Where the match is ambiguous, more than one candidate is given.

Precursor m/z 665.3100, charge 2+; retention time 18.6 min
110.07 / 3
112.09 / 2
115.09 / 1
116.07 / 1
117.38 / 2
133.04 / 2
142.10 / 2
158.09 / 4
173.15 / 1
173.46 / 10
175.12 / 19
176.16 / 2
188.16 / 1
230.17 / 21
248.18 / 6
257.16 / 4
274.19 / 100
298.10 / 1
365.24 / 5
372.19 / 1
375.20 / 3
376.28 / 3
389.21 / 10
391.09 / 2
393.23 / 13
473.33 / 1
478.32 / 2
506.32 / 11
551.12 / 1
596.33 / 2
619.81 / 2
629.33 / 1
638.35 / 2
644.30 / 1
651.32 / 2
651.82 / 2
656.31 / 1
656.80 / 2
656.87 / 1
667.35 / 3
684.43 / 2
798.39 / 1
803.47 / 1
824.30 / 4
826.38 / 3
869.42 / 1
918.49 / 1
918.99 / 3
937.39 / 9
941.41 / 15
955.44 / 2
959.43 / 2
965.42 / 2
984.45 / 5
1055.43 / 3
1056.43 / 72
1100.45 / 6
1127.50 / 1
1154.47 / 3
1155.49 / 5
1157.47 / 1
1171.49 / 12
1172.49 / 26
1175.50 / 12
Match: [TMT6plex]-YLC[Carbamidomethyl]C[Carbamidomethyl]DDVR (very strong)
Formula: C52[13C]4H89N14[15N]O18S2 | Calculated monoisotopic mass: 1328.6056 Da | Share of listed intensity explained: 69% | Taxon: Homo sapiens | Observed mass: 1328.605 Da
Interpreted peaks:
mz,ion
112.09,imm(R-NH3)
133.04,imm(C(cam))
158.09,y1-NH3
175.12,y1
230.17,intact tag
257.16,y2-NH3
274.19,y2
365.24,a1
372.19,y3-NH3
389.21,y3
391.09,internal C[Carbamidomethyl]DD
393.23,b1
478.32,a2
506.32,b2
551.12,internal C[Carbamidomethyl]C[Carbamidomethyl]DD
638.35,a3
656.31,p-H2O^2
656.80,p-NH3^2
798.39,a4
824.30,y6
826.38,b4
937.39,y7
941.41,b5
1056.43,b6

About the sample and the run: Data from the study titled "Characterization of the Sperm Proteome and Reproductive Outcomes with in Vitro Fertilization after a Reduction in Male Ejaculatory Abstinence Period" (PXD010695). Taxonomy: Homo sapiens. Peptides were generated by digestion with trypsin. Spectra were acquired by HCD fragmentation; the instrument was Orbitrap Fusion.